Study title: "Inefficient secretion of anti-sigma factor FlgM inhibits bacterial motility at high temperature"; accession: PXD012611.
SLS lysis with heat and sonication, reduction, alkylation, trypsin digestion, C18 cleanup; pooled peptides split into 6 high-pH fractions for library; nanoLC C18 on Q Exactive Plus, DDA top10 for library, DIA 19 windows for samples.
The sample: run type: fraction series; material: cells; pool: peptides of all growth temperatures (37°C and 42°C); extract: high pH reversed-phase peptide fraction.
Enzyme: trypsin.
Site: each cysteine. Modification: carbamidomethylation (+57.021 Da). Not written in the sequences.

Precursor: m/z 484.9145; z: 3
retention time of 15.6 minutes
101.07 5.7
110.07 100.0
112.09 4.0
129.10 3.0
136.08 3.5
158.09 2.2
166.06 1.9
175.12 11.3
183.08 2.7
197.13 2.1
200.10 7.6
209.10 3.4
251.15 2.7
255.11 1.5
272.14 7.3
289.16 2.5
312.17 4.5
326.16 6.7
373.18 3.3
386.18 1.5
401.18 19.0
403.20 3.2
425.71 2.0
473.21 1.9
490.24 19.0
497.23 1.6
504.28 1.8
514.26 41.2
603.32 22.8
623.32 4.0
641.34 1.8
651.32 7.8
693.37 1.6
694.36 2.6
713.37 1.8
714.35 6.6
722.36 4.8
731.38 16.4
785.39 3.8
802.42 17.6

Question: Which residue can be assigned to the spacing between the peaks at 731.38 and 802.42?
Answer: The step is 71.04; alanine (A) has residue mass 71.04 and matches it.

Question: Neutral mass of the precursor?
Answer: Computed: 1451.722 Da. Method: (m/z − 1.00728) × 3.

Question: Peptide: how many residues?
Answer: Its length is 12 residues.

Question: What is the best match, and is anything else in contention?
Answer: RDELHAQLSNNR [near certain, 99%]

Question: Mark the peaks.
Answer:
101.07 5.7 imm. Q
110.07 100.0 imm. H
112.09 4.0 imm. R-NH3
129.10 3.0 unknown
136.08 3.5 unknown
158.09 2.2 y1-NH3
166.06 1.9 unknown
175.12 11.3 y1
183.08 2.7 unknown
197.13 2.1 unknown
200.10 7.6 internal AQ
209.10 3.4 internal HA
251.15 2.7 internal LH
255.11 1.5 b2-NH3
272.14 7.3 b2
289.16 2.5 y2
312.17 4.5 unknown
326.16 6.7 b5^2
373.18 3.3 a3
386.18 1.5 y3-NH3
401.18 19.0 b3
403.20 3.2 y3
425.71 2.0 b7^2
473.21 1.9 y4-NH3
490.24 19.0 y4
497.23 1.6 b4-NH3
504.28 1.8 unknown
514.26 41.2 b4
603.32 22.8 y5
623.32 4.0 a5
641.34 1.8 unknown
651.32 7.8 b5
693.37 1.6 unknown
694.36 2.6 unknown
713.37 1.8 y6-H2O
714.35 6.6 y6-NH3
722.36 4.8 b6
731.38 16.4 y6
785.39 3.8 y7-NH3
802.42 17.6 y7

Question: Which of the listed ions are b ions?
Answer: b2, b3, b4, b5, b6 and b7.

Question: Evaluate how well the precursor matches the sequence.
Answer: The calculated value is m/z 484.9149, and the resulting error is -0.9 ppm.

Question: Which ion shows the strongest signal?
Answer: Peak at m/z 110.07, assigned imm. H: the immonium ion of histidine.

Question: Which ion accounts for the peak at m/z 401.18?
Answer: What appears at m/z 401.18 is b3, namely the first 3 residues (RDE), charge 1+.